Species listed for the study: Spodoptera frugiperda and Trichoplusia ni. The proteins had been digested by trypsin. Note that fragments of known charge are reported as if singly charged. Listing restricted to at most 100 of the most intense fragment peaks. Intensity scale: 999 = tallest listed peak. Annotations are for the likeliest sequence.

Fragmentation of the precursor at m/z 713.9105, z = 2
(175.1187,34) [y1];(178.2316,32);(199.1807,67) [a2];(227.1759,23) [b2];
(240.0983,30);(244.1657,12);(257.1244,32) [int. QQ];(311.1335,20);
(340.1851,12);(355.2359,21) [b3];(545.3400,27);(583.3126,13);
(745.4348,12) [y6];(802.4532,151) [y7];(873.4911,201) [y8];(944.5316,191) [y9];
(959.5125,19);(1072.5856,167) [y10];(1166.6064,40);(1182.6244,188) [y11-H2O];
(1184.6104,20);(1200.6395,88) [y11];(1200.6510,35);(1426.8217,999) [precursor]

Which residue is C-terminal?
That is arginine (R).

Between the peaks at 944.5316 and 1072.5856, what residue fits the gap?
The distance between the peaks is 128.0540, which fits the residue mass of glutamine (Q), 128.0586.

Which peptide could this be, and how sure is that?
LIQQAAGTNNLKR [99%]

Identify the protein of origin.
Retinal dehydrogenase 1-like (LOC113500921, A0A7E5WB64, Trichoplusia ni), residues 239 to 251 (shared; other genes: 1).

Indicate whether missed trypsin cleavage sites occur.
1: after K12.

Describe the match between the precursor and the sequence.
The calculated m/z equals 713.9099; accordingly, the error equals +0.9 ppm.

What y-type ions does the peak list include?
y1, y6, y7, y8, y9, y10 and y11.